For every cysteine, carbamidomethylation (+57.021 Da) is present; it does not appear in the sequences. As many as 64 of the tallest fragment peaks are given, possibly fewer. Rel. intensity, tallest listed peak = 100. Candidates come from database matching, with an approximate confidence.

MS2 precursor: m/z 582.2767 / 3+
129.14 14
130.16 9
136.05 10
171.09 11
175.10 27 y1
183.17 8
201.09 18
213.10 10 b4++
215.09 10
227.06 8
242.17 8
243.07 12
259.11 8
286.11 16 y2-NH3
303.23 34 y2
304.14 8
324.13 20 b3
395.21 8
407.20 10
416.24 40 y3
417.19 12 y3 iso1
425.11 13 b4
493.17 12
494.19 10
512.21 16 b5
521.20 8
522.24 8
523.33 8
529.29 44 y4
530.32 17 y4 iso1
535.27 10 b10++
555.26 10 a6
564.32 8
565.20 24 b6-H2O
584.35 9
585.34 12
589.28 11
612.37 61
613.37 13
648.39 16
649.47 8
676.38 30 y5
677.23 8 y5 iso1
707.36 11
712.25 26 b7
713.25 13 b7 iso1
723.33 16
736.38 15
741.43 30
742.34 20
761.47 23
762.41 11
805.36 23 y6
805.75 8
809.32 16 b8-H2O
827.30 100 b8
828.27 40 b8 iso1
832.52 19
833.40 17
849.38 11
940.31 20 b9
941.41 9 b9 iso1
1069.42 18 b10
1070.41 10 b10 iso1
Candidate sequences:
* DAHTSAEDLEM[+15.9949]LLQR, 99%
Mods: oxidation on M11 | Elemental formula: C71H117N21O28S | Cleavages seen: 11 of 14 | From protein: FIST C-domain domain-containing protein (Tery_3390, Q10Z33) | Position in protein: 320-334 | Taxon: Trichodesmium erythraeum | Order not fixed by the main ion series: D1-H3, A6-E7

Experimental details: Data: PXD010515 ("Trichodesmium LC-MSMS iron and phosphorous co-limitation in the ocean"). The sample under study is from Trichodesmium erythraeum IMS101. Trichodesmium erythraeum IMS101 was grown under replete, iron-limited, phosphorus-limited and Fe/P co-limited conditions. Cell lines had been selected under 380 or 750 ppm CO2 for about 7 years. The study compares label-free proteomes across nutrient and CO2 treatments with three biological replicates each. Experimental condition: strain: IMS101. Protease used: trypsin. Tandem mass spectra were obtained on Orbitrap Fusion. Expect fragment mass errors of up to 0.5 m/z.